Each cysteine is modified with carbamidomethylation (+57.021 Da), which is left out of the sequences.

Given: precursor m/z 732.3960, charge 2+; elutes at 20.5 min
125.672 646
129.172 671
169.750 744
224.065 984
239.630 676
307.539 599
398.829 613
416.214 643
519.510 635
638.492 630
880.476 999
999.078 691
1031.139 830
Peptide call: TKGEPAPPPGKAGEK
Probability: 60%
Neutral mass: 1462.777 Da
Fragment matches: b4 = 416.214, y9 = 880.476

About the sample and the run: The study covers Homo sapiens and Mus musculus. Cleavage enzyme: trypsin. MS used: Q Exactive.